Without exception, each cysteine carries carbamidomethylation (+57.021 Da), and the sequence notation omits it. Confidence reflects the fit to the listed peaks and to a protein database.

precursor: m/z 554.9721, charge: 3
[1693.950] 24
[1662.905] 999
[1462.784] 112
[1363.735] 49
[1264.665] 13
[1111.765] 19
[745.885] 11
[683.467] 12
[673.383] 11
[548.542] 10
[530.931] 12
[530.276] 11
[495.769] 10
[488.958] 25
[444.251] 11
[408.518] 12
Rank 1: SIVVHHK[hydroxyisobutyryl]IEMLDR - weak, 40%; else anything else - weak, 60%
Annotated peaks: 495.77: y7++; 1264.67: y9; 1363.74: y10; 1462.78: y11; 673.38: b6; 444.25: b7++; 1662.91: parent

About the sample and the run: Species of origin: Mus musculus. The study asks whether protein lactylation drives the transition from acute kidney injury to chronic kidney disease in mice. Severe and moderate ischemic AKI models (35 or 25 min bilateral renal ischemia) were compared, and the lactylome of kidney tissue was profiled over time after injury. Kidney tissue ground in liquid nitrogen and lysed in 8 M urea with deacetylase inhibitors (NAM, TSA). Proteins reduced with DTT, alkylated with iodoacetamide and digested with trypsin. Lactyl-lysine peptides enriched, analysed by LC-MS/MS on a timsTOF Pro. Sample conditions: material: kidney. The enzyme used for digestion was trypsin. Instrument used: timsTOF Pro. Fragment m/z values are singly charged equivalents where a charge could be assigned, and as recorded otherwise.